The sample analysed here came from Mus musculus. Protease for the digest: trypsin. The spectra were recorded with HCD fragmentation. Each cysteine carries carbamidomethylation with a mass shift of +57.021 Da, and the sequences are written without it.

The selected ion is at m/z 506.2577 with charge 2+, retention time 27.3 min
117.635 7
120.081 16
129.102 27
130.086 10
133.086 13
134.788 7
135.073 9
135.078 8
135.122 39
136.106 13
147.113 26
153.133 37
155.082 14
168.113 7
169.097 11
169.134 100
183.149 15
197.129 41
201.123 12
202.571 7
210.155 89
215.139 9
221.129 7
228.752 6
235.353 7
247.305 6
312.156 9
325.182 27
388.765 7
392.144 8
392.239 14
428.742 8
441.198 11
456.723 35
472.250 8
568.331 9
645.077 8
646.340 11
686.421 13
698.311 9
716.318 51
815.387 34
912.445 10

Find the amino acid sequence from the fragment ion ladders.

The precursor, m/z 506.2577 with charge state 2+, has neutral mass 1010.501 Da.

y ions: C-terminus first, starting mass water plus a proton (19.018):
y1 153.133: +134.115 = K(+6.02)
y2 210.155: +57.022 = G
y3 325.182: +115.027 = D
y4 472.250: +147.068 = F
y6 716.318: +244.068 = a gap that could be D + E
y7 815.387: +99.069 = V
y8 912.445: +97.058 = P
Last y ion to MH+: 99.06 = V

Result: VPV(244.068 Da)FDGK(+6.02), incomplete where a mass is shown.

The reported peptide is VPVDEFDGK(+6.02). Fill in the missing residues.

DE accounts for the 244.068 gap (calc. 244.070).
Whole peptide: calculated 1010.502 Da, measured 1010.501.

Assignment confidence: firm, 99%
Annotated peaks: 120.081 (imm. F), 135.122 (y1-H2O), 136.106 (y1-NH3), 153.133 (y1), 169.134 (a2), 197.129 (b2), 210.155 (y2), 312.156 (int(PVD)), 325.182 (y3), 392.144 (int(DEF)), 441.198 (int(PVDE)), 456.723 (y8^2+), 472.250 (y4), 698.311 (y6-H2O), 716.318 (y6), 815.387 (y7), 912.445 (y8)